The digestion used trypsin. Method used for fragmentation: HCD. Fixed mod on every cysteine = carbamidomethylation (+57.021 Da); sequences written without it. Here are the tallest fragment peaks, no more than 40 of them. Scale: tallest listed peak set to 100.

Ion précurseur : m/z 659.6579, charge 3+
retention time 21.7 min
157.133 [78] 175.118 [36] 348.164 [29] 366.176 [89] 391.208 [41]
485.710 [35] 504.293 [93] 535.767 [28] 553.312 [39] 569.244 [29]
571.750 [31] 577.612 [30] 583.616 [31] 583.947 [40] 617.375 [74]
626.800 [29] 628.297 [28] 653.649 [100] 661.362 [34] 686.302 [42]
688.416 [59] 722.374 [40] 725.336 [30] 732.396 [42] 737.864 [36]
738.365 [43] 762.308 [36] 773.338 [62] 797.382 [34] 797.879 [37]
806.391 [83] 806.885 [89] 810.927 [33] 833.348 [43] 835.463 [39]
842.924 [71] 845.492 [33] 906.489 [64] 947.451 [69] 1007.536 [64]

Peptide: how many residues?
It has 18 residues.

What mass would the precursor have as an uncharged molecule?
With 1.00728 as the proton mass, (m/z − 1.00728) × 3 = 1975.952 Da.

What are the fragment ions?
722.374 y6, 835.463 y7, 906.489 y8, 1007.536 y9, 737.864 y14^2, 806.391 y15^2, 583.616 y16^3, 366.176 b3, 762.308 b7, 833.348 b8, 485.710 b9^2, 571.750 b11^2, 628.297 b12^2, 806.885 b15^2, 797.382 y15-H2O^2, 348.164 b3-H2O, 797.879 b15-H2O^2, 653.649 parent-H2O^3, 583.947 y16^3 13C, 738.365 y14^2 13C

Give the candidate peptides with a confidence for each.
DLHHGSN[Deamidated]AHTALVEEFAK
Confidence in the match: 90%